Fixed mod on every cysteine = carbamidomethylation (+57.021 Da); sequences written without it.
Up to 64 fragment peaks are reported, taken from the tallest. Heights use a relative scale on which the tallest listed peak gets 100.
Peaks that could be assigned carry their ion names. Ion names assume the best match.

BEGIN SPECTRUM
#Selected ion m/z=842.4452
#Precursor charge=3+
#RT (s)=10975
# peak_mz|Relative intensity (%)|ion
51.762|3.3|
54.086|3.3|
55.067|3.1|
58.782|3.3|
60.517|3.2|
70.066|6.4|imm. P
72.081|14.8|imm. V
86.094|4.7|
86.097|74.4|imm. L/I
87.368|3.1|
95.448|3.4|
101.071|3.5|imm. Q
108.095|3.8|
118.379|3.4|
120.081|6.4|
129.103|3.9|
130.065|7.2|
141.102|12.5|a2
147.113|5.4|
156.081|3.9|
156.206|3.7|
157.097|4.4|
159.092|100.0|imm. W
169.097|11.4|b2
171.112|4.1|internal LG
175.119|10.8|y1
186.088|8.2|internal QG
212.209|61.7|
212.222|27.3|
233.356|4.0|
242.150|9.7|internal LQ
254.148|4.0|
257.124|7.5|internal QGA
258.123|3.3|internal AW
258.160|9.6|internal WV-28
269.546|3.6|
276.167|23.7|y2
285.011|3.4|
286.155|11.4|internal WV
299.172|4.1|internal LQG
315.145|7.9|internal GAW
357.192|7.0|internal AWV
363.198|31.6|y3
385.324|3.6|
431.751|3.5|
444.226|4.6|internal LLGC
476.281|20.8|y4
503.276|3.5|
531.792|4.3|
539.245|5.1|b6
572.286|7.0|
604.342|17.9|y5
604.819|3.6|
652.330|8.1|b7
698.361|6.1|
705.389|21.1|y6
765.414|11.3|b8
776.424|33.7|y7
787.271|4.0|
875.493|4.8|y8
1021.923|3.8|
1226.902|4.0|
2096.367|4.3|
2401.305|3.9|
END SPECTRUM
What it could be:
1. APPSDALLGCILQGAWVATQLSTR (secure)
PTMs: only the fixed ones | Molecular formula: C111H181N31O34S | Monoisotopic mass: 2524.3108 Da | Precursor error: +1.2 ppm | Explained intensity: 68% | Cleavages seen: 12 of 23 | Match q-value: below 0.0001 | Precursor neutral mass: 2524.314 Da | Order not fixed by the main ion series: A1-P2, P3-A6, G9-W16

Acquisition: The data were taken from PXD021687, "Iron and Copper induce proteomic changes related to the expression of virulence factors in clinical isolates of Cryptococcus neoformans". Biological source: Cryptococcus neoformans VNI. Experimental condition: strain: clinical isolate 2807 (VNI); material: cytoplasmic protein extract of yeast cells; medium: minimal medium. Protease for the digest: trypsin. MS/MS acquired on Q Exactive HF.